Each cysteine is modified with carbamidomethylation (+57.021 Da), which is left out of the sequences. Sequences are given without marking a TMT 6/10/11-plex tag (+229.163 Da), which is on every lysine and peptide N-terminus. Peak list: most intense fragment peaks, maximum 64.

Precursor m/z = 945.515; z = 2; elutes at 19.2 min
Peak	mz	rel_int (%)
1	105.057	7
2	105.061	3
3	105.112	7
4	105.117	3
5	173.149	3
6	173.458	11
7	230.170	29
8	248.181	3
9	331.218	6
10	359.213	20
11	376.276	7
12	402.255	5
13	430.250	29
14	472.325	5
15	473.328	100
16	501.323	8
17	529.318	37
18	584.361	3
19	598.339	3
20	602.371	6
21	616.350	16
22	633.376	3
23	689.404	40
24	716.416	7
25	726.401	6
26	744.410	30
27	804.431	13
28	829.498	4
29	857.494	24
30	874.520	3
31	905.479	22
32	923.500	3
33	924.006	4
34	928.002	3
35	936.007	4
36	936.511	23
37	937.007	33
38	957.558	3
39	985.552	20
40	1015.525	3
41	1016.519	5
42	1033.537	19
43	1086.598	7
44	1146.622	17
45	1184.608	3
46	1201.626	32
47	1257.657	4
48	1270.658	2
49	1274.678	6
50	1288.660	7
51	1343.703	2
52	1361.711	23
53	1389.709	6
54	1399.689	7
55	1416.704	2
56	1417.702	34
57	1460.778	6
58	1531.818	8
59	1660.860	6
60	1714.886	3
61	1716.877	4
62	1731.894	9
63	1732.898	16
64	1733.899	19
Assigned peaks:
mz,ion
376.276,y1 +K
473.328,y2 +P
602.371,y3 +E
689.404,y4 +S
804.431,y5 +D
905.479,y6 +T
1033.537,y7 +Q
1146.622,y8 +L
1274.678,y9 +Q
1361.711,y10 +S
1460.778,y11 +V
1531.818,y12 +A
359.213,b1 +E
430.250,b2 +A
529.318,b3 +V
616.350,b4 +S
744.410,b5 +Q
857.494,b6 +L
985.552,b7 +Q
1086.598,b8 +T
1201.626,b9 +D
1288.660,b10 +S
1417.702,b11 +E
584.361,y3-H2O
1015.525,y7-H2O
1016.519,y7-NH3
1257.657,y9-NH3
1343.703,y10-H2O
598.339,b4-H2O
726.401,b5-H2O
1184.608,b9-NH3
1270.658,b10-H2O
1399.689,b11-H2O
331.218,a1
402.255,a2
501.323,a3
716.416,a5
829.498,a6
957.558,a7
1389.709,a11
936.511,p-H2O++
937.007,p-NH3++
230.170,tag ion
Candidate: EAVSQLQTDSEPK
Match confidence: almost certain
Modifications: only the fixed ones; Elemental formula: C75[13C]8H138N18[15N]2O29; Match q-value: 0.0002; Observed mass: 1889.015 Da; Residues the ladder does not order: none

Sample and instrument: The biological material was derived from Homo sapiens. The sample: material: sperm from semen; clinical group: normal. enzyme=trypsin. Mass spectrometer: Orbitrap Fusion. Fragmentation method: HCD.